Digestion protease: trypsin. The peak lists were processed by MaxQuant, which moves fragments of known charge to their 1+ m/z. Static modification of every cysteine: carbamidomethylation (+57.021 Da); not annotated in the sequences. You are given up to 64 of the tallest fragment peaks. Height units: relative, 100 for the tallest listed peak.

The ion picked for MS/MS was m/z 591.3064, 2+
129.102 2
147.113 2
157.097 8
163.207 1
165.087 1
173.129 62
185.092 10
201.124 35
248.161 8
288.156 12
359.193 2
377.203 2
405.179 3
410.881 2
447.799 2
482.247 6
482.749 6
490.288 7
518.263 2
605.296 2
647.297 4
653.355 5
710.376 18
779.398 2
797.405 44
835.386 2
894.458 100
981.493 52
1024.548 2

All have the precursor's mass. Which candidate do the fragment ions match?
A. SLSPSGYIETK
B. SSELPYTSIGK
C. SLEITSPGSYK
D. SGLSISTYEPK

Answer: A
Matches among the b and y ions: 11 for A, 1 for B, 3 for C and 1 for D.

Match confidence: 0.99
Fragment assignments: 129.102 is y1-H2O | 147.113 is y1 | 157.097 is internal SP-CO | 173.129 is a2 | 185.092 is internal SP | 201.124 is b2 | 248.161 is y2 | 288.156 is b3 | 359.193 is y3-H2O | 377.203 is y3 | 405.179 is internal PSGY | 482.247 is y9-H2O^2 | 482.749 is y9-H2O^2 iso1 | 490.288 is y4 | 518.263 is internal PSGYI | 653.355 is y5 | 710.376 is y6 | 779.398 is y7-H2O | 797.405 is y7 | 894.458 is y8 | 981.493 is y9